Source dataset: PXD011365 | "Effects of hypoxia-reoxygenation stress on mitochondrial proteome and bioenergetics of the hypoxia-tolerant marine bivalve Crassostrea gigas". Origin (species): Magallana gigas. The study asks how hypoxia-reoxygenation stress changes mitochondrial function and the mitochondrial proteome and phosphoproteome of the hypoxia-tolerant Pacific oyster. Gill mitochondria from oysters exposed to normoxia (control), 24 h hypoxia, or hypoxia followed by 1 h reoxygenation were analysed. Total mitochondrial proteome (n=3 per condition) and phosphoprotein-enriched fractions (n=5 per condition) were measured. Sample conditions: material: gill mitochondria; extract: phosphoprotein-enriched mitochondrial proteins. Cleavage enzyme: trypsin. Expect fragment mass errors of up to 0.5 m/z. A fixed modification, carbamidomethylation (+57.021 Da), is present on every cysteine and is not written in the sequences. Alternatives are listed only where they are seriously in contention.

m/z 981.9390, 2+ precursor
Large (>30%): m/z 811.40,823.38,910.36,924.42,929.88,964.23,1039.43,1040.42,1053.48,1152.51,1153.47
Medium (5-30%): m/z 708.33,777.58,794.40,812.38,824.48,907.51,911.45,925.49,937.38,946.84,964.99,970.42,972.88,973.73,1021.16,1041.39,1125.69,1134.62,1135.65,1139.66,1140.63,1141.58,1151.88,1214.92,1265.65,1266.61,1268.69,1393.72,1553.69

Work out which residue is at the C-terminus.
Residue: arginine (R).

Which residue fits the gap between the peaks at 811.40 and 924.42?
Peak-to-peak difference 113.02; matches leucine or isoleucine (L/I), residue mass 113.08.

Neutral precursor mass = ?
A neutral mass of 1961.863 Da follows from (m/z − 1.00728) × 2.

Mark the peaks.
708.33 [y6] | 823.38 [y7] | 910.36 [y8] | 1039.43 [y9] | 1152.51 [y10] | 1265.65 [y11] | 1393.72 [y12] | 1553.69 [y13] | 777.58 [y13++] | 811.40 [b6] | 924.42 [b7] | 1053.48 [b8] | 1140.63 [b9] | 794.40 [b6-NH3] | 907.51 [b7-NH3] | 972.88 [prec-H2O++] | 812.38 [b6 M+1] | 824.48 [y7 M+1] | 911.45 [y8 M+1] | 925.49 [b7 M+1] | 1040.42 [y9 M+1] | 1141.58 [b9 M+1] | 1153.47 [y10 M+1] | 1266.61 [y11 M+1]

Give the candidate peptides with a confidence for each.
YFVCQIIESDSESTER
How sure: 99%

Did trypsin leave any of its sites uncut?
None.

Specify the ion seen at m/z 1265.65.
That peak, m/z 1265.65, is y11: the last 11 residues (IIESDSESTER), charge 1+.

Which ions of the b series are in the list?
b6, b7, b8 and b9.